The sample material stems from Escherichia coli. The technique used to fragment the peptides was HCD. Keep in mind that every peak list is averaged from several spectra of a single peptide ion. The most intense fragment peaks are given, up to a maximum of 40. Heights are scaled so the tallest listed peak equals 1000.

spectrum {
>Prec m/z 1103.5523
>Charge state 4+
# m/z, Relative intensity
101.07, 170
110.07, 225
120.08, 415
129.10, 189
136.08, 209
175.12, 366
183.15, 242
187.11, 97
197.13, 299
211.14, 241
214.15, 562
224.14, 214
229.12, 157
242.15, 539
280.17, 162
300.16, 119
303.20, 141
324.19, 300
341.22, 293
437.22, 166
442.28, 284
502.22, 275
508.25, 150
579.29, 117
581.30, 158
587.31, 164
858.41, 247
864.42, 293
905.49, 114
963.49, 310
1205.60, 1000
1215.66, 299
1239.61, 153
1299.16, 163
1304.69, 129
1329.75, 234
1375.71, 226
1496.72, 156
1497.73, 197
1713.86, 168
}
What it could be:
1) GEIHAAGLDVFEQEPLSVDSPLLSM[Oxidation]AN[Deamidated]VVAVPHIGSATHETR, probability 90%
Theoretical neutral mass: 4410.1802 Da
Bonds covered: 14 of 41
Peaks accounted for: immonium Q 101.07, immonium H 110.07, immonium F 120.08, y1 175.12, int(PL-28) 183.15, int(SV) 187.11, int(VP) 197.13, int(PL) 211.14, int(LD) 229.12, int(AGL) 242.15, b3 300.16, b4 437.22, b5 508.25, b6 579.29, y17^3 587.31, y8 858.41, b9 864.42, b10 963.49, y11 1205.60, b12 1239.61, y12 1304.69, y13 1375.71, b14 1496.72, b14 isotope 1497.73